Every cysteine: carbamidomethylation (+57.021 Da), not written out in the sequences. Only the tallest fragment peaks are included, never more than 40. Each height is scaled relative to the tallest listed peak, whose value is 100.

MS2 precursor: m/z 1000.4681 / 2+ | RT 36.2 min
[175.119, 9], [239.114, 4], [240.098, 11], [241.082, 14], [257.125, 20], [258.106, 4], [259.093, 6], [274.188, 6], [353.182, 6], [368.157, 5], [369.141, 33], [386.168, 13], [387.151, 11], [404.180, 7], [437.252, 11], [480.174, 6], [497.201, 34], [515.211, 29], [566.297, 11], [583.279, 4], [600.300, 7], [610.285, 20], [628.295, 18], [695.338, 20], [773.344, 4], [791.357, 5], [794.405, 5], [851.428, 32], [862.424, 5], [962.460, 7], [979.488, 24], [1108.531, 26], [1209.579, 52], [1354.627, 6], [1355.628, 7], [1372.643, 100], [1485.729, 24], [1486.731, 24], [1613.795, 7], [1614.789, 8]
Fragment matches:
175.119: y1
274.188: y2
437.252: y3
566.297: y4
695.338: y5
794.405: y6
851.428: y7
979.488: y8
1108.531: y9
1209.579: y10
1372.643: y11
1485.729: y12
1613.795: y13
259.093: b2
387.151: b3
515.211: b4
628.295: b5
791.357: b6
962.460: y8-NH3
1354.627: y11-H2O
862.424: y14-H2O 2+
241.082: b2-H2O
369.141: b3-H2O
497.201: b4-H2O
610.285: b5-H2O
773.344: b6-H2O
600.300: a5
257.125: QQ internal
368.157: EQQ-H2O internal
386.168: EQQ internal
1355.628: y11-H2O 13C
1486.731: y12 13C
1614.789: y13 13C
Match: EEQQIYTEQGVEEYVR
Probability correct: 0.99
Alternatives: nothing close
Calculated mass: 1998.9171 Da; Precursor error: +2.3 ppm; Matched intensity: 93%; Backbone bonds with an ion: 14 of 15; From protein: Cytosolic 5'-nucleotidase 1A (NT5C1A, Q9BXI3); Protein positions: 66-81; Organism: Homo sapiens; Order taken from the database: none

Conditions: Species: Homo sapiens. Fragmentation used: HCD.